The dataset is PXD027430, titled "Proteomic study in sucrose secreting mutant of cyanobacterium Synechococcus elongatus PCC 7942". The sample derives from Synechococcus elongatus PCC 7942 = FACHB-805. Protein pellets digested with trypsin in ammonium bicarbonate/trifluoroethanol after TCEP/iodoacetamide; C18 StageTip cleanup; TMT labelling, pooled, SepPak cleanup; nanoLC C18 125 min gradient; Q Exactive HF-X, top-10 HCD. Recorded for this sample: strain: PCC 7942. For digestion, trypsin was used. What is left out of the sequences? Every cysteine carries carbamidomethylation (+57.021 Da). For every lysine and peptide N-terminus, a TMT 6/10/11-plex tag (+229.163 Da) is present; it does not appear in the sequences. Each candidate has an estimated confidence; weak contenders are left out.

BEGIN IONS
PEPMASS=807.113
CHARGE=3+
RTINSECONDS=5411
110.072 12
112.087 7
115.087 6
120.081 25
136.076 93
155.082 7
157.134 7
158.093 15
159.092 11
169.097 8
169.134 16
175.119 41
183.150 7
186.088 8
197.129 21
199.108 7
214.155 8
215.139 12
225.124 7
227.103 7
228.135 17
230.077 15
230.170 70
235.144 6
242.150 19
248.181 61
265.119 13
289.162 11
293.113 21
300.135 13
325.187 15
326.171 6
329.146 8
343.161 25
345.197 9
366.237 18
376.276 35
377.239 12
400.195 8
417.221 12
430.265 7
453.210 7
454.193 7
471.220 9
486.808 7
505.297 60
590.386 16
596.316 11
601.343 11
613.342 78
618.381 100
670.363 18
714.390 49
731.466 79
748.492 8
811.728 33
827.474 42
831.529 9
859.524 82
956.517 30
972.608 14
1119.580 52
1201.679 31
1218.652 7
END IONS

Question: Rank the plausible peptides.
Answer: FQILQLNDVYEITPVQGGR - 99%

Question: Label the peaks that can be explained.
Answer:
m/z 175.12: y1
m/z 289.16: y3
m/z 417.22: y4
m/z 613.34: y6
m/z 714.39: y7
m/z 827.47: y8
m/z 956.52: y9
m/z 1119.58: y10
m/z 1218.65: y11
m/z 377.24: b1
m/z 505.30: b2
m/z 618.38: b3
m/z 731.47: b4
m/z 859.52: b5
m/z 972.61: b6
m/z 1201.68: b8
m/z 158.09: y1-NH3
m/z 400.20: y4-NH3
m/z 596.32: y6-NH3
m/z 590.39: a3
m/z 831.53: a5
m/z 169.13: int(PV-CO)
m/z 186.09: int(QG)
m/z 197.13: int(PV)
m/z 199.11: int(TP)
m/z 214.16: int(QI-CO)
m/z 215.14: int(IT)
m/z 228.14: int(LN)
m/z 230.08: int(ND)
m/z 242.15: int(QI)
m/z 265.12: int(YE-CO)
m/z 293.11: int(YE)
m/z 325.19: int(PVQ)
m/z 329.15: int(NDV)
m/z 343.16: int(LND)
m/z 471.22: int(QLND)
m/z 112.09: immonium R-NH3
m/z 120.08: immonium F
m/z 136.08: immonium Y
m/z 230.17: intact tag

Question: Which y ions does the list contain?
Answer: y1, y3, y4, y6, y7, y8, y9, y10 and y11.

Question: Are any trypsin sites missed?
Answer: None present.